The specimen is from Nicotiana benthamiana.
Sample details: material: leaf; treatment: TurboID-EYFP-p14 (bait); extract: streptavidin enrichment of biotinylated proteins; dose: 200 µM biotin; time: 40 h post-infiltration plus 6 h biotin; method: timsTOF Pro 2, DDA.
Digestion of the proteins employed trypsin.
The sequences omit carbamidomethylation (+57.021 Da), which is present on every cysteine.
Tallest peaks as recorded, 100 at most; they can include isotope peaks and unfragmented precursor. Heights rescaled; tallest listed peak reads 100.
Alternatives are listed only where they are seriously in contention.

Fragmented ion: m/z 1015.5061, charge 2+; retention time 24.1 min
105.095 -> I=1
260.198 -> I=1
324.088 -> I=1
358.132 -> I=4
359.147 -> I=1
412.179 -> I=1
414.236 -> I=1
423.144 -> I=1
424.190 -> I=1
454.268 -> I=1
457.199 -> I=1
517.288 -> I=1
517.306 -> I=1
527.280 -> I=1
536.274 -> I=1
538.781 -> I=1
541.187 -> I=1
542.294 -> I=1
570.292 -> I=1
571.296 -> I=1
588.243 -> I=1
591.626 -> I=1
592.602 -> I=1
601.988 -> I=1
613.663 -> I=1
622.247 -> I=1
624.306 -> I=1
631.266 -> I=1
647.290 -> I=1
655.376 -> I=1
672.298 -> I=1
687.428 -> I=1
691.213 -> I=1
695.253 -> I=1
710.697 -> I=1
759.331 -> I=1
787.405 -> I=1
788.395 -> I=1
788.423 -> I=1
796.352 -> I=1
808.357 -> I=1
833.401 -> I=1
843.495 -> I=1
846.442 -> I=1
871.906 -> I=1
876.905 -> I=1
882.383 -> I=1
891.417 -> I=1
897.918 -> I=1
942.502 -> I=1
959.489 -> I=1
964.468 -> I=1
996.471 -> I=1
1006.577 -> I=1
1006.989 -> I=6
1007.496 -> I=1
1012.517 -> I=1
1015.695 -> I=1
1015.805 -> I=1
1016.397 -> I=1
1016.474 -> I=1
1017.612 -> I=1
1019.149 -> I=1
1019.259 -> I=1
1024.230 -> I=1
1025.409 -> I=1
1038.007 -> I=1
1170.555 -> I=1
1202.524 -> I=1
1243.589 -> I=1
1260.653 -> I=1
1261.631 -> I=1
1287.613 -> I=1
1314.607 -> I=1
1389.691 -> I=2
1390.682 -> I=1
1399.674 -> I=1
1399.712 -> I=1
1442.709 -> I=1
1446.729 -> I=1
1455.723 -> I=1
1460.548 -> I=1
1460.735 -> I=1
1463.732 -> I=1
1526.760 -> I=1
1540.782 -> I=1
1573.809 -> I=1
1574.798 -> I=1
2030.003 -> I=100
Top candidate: NNEVLAEEITERDEGALK
Chance of being right: 60%
Neutral mass: 2028.998 Da
Peaks accounted for: 260.20 is y2+; 517.31 is y5+; 788.42 is y7+; 1260.65 is y11+; 1389.69 is y12+; 1460.74 is y13+; 1573.81 is y14+; 787.41 is y14++; 358.13 is b3+; 457.20 is b4+; 570.29 is b5+; 1442.71 is y13-H2O+; 624.31 is b6-NH3+; 882.38 is b8-NH3+; 876.91 is b16-H2O++; 542.29 is a5+; 1006.99 is precursor-NH3++; 2030.00 is precursor+; 1007.50 is precursor-NH3++ iso1